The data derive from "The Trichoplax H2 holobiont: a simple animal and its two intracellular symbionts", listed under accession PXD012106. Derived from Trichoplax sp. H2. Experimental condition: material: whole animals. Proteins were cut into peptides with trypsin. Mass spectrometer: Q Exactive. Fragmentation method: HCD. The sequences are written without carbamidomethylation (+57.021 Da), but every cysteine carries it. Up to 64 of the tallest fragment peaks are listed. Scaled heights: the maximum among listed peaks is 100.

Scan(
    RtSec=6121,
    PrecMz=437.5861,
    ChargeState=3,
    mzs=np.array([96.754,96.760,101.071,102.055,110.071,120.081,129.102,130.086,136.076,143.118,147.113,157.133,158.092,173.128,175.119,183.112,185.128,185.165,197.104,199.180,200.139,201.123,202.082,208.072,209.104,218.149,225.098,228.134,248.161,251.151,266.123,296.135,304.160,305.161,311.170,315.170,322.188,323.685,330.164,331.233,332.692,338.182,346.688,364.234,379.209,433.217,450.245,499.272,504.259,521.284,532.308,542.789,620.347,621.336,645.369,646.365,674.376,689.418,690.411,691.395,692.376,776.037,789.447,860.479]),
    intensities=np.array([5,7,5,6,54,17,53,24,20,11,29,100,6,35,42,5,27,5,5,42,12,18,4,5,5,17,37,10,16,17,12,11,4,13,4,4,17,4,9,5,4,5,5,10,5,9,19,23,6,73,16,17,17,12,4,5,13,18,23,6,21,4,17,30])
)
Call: LISHAGSLSNLAK (99%)
Mods: none; Molecular formula: C57H99N17O18; Mass error: +0.8 ppm; Intensity explained: 36%; Bonds covered: 8 of 12; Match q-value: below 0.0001; Protein match: Nucleolar protein 56 (TRIADDRAFT_28215, B3S2U4); Residues: 308-320; Observed mass: 1309.736 Da
Annotation: 110.071 Imm-H; 129.102 y1-H2O; 199.180 a2; 860.479 y9; 147.113 y1; 130.086 y1-NH3; 499.272 y10++; 201.123 y2-NH3; 789.447 y8; 218.149 y2; 542.789 y11++; 532.308 y5; 266.123 int. HAG; 200.139 y2-H2O; 296.135 int. SHA; 338.182 int. ISH; 331.233 y3